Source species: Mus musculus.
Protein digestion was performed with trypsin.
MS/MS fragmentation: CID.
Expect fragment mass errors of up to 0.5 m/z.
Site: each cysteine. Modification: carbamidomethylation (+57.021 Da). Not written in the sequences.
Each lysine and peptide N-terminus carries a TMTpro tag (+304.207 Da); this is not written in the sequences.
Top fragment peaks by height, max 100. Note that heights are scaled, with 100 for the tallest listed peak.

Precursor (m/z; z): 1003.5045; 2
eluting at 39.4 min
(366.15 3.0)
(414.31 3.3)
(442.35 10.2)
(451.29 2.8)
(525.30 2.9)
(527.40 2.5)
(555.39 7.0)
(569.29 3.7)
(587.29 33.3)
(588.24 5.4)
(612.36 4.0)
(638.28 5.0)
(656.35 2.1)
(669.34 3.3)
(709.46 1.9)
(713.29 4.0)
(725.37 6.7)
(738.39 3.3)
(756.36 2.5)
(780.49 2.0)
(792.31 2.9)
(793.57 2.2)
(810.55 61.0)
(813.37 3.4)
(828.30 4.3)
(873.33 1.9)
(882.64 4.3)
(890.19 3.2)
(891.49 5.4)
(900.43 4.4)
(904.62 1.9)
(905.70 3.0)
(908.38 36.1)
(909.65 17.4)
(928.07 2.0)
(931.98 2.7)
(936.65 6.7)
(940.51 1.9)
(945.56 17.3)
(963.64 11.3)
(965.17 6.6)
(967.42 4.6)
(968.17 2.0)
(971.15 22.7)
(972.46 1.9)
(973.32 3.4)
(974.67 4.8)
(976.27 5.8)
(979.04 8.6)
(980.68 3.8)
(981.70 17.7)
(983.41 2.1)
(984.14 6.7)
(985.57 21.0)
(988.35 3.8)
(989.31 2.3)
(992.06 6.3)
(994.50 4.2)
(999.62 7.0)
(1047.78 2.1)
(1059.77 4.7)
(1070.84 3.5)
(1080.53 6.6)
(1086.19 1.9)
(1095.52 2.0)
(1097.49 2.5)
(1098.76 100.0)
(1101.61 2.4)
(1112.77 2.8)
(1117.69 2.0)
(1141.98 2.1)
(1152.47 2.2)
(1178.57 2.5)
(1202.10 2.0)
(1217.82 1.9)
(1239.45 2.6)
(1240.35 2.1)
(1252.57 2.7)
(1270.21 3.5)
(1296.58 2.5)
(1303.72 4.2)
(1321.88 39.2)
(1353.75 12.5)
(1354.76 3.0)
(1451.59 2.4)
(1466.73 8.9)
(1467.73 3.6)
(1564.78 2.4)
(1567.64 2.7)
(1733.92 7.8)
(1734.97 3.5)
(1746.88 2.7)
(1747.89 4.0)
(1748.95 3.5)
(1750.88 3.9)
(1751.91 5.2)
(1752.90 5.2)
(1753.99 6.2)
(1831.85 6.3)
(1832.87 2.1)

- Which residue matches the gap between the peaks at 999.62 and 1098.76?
  The step is 99.14; valine (V) has residue mass 99.07 and matches it.

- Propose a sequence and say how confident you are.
  HLGGSGSVVPGS(ph)PSLDR [0.98]

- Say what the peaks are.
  [(414.31, "a(1)"), (442.35, "b(1)"), (527.40, "a(2)"), (555.39, "b(2)"), (569.29, "y(5)-H2O"), (587.29, "y(5)"), (588.24, "y(5)+i"), (612.36, "b(3)"), (656.35, "y(6)-H3PO4"), (713.29, "y(7)-H3PO4"), (738.39, "b(5)-H2O"), (882.64, "b(7)-H2O"), (900.43, "b(7)"), (908.38, "y(8)"), (909.65, "y(9)-H3PO4"), (981.70, "b(8)-H2O"), (994.50, "precursor-H2O²⁺"), (999.62, "b(8)"), (1095.52, "y(11)-H3PO4"), (1098.76, "b(9)"), (1321.88, "b(12)-H3PO4"), (1353.75, "y(15)-H3PO4"), (1354.76, "y(15)-H3PO4+i"), (1451.59, "y(15)"), (1466.73, "y(16)-H3PO4"), (1467.73, "y(16)-H3PO4+i"), (1564.78, "y(16)"), (1733.92, "b(16)-H3PO4"), (1734.97, "b(16)-H3PO4+i"), (1831.85, "b(16)"), (1832.87, "b(16)+i")]

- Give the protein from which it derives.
  Tensin-1 (Tns1, E9Q0S6), residues 1457 to 1473.

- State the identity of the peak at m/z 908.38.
  The identity of the m/z 908.38 peak is y(8): the last 8 residues (PGSPSLDR), charge 1+.

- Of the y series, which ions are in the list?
  y5, y8, y15 and y16.

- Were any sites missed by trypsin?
  Missed cleavages: none.